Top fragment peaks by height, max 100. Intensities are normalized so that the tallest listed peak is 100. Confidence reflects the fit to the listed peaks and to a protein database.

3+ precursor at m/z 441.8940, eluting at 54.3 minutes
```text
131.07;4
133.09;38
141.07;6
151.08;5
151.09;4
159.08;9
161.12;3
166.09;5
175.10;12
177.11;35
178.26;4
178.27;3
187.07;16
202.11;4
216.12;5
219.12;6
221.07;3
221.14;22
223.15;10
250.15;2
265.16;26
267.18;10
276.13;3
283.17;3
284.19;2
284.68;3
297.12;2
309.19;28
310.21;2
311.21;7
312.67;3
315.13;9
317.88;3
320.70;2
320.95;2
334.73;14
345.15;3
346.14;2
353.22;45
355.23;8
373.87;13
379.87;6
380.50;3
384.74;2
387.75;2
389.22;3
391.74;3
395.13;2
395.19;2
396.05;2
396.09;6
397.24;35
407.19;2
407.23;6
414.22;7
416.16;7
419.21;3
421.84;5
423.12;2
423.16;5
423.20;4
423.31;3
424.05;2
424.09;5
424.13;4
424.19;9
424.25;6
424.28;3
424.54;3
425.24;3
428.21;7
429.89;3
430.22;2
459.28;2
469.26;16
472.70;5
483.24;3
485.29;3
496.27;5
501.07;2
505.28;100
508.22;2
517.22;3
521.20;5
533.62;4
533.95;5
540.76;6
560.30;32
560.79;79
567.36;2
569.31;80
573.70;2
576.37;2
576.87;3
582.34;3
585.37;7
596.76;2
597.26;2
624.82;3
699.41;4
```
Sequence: GEQPSDKIFRF
Estimated confidence: 0.98
PTMs: none; Precursor mass error: -1.3 ppm; Intensity explained: 41%; Backbone bonds with an ion: 5 of 10; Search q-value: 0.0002; From protein: Astrotactin-1 (ASTN1, O14525); Residues: 532-542; Organism: Homo sapiens; Order not fixed by the main ion series: G1-E2, P4-K7, F9-R10
Ions assigned: 166.09 [y1] | 469.26 [y3] | 582.34 [y4] | 505.28 [y8++] | 569.31 [y9++] | 379.87 [y9+++] | 187.07 [b2] | 315.13 [b3] | 428.21 [b8++] | 496.27 [y8-H2O++] | 560.30 [y9-H2O++] | 560.79 [y9-NH3++] | 624.82 [y10-H2O++] | 297.12 [b3-H2O] | 419.21 [b8-H2O++] | 159.08 [a2]

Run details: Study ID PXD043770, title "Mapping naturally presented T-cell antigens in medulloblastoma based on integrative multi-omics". The sample derives from Homo sapiens. Conditions of this sample: material: brain tumor tissue; clinical group: medulloblastoma; extract: HLA class I immunoprecipitation (W6/32). A protease was not used on the sample before the peptides were measured. Mass spectrometer: Orbitrap Fusion Lumos. Fragmentation method: CID.